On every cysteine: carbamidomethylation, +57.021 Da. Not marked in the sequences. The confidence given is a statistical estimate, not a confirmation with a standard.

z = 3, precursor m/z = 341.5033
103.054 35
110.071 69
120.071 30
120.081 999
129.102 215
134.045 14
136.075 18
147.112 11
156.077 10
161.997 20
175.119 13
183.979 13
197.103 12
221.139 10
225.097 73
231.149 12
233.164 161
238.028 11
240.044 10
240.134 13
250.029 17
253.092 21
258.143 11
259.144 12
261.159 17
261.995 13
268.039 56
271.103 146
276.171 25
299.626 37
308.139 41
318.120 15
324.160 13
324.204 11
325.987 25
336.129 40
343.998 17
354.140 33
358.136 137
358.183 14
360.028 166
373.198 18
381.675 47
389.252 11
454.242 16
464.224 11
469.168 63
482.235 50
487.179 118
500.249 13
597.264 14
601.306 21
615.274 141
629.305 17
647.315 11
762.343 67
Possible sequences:
#1 FIFKESHD (0.99)
Modified residues: none
Elemental formula: C48H67N11O14
Calculated mass: 1021.4869 Da
Share of listed intensity explained: 73%
Bonds covered: 6 of 7
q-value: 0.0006
Source protein: Myosin-binding protein C, fast-type (Mybpc2, Q5XKE0)
Position in protein: 100-107
Protein's organism: Mus musculus
Termini: one end was not made by the enzyme
Order not shown by the fragments: F1-I2
Peak assignments:
Imm-H 110.071
Imm-F 120.081
y1 134.045
int. SH-CO 197.103
int. SH 225.097
a2 233.164
int. KE-H2O 240.134
y2-H2O 253.092
int. KE 258.143
b2 261.159
y2 271.103
int. FK 276.171
y5-NH3^2 299.626
y5^2 308.139
int. ESH-H2O 336.129
int. ESH 354.140
y3 358.136
y6^2 381.675
int. IFK 389.252
y4-H2O 469.168
int. KESH 482.235
y4 487.179
y5-H2O 597.264
y5 615.274
y6 762.343

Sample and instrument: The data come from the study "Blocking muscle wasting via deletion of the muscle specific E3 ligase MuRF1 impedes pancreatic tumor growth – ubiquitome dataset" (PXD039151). Taxonomy: Mus musculus. Sample details: material: tibialis anterior muscle (pooled); extract: diGly (K-ε-GG) ubiquitin remnant peptide enrichment. Peptides were produced with trypsin as the protease. Setup: Orbitrap Fusion Lumos, HCD.